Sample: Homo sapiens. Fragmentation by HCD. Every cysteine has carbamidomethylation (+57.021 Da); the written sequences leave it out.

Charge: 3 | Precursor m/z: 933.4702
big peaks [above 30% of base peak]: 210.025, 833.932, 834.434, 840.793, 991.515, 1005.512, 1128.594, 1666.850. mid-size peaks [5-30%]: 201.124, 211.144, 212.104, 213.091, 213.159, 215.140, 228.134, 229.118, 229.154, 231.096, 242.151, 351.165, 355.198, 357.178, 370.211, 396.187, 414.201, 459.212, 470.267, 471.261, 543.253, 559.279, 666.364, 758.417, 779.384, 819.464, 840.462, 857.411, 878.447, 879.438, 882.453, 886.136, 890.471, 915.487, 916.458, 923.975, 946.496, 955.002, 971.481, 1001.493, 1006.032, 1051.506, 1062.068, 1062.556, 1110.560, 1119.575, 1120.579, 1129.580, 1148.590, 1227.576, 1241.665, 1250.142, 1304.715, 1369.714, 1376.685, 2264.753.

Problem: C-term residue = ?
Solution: Residue: arginine (R).

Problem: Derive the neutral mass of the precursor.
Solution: Multiplying (m/z − 1.00728) by 3 gives a neutral mass of 2797.389 Da.

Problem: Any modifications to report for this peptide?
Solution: Yes, as follows: deamidation on N6.

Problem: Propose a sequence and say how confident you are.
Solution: EGLNFN(deam)LTEIPEAQIHEGFQELLR, probability 0.99

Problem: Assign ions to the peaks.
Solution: y8 = 991.515, y9 = 1128.594, y10 = 1241.665, y11 = 1369.714, y14 = 1666.850, y14^2 = 833.932, y15^2 = 890.471, y16^2 = 955.002, y17^2 = 1005.512, y18^2 = 1062.068, y19^2 = 1119.575, y21^2 = 1250.142, b4 = 414.201, y9-H2O = 1110.560, y16-NH3^2 = 946.496, b4-H2O = 396.187, b5-H2O = 543.253, internal N(deam)LTE = 459.212, y14^2 M+1 = 834.434